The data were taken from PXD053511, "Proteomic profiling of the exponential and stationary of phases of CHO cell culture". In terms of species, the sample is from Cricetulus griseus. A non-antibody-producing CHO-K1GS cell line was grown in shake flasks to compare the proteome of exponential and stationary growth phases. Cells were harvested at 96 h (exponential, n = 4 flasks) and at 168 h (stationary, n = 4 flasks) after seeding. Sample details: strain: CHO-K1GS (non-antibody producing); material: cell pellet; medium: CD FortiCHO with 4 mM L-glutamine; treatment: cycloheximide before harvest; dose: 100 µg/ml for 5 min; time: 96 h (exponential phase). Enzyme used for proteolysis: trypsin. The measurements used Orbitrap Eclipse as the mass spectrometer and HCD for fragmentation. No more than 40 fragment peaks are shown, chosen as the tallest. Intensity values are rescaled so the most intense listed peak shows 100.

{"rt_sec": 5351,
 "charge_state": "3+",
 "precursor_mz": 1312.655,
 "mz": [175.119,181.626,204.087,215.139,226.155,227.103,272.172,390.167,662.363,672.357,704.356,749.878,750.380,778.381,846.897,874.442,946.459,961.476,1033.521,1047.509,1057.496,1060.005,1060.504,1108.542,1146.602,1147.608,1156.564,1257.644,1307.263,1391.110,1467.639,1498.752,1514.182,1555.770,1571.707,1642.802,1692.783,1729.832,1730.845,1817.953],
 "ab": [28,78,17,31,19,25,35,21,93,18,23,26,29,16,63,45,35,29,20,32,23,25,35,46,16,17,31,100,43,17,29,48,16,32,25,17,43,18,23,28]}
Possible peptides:
* TLENLTPDTKYEISVIPEYSSGPGSPLTGNAATEEVR (prob. 90%)
Elemental formula: C171H271N43O63
Share of listed intensity explained: 43%
Cleavages seen: 12 of 36
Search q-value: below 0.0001
Marked peaks: 175.12 is y(1) +R, 704.36 is y(6), 946.46 is y(9) +GNA, 1047.51 is y(10) +T, 1257.64 is y(12) +PL, 1498.75 is y(15) +PGS, 749.88 is y(15)²⁺, 1555.77 is y(16) +G, 1642.80 is y(17) +S, 1729.83 is y(18) +S, 1060.01 is y(21)²⁺ +PEY, 215.14 is b(2) +TL, 672.36 is b(6), 1817.95 is b(16), 1730.85 is y(33)-H2O²⁺, 390.17 is PEY internal, 750.38 is y(15)²⁺ iso1, 1060.50 is y(21)²⁺ iso1
Apparently also in the isolation window: EISELSHNFVMVNLEDEEEPKDEDFSPDGGYIPR (3+), giving 272.17 is y(2), 662.36 is y(6), 874.44 is y(8), 961.48 is y(9), 1057.50 is b(9), 1108.54 is y(10), 1156.56 is b(10), 1467.64 is y(13), 1692.78 is y(15)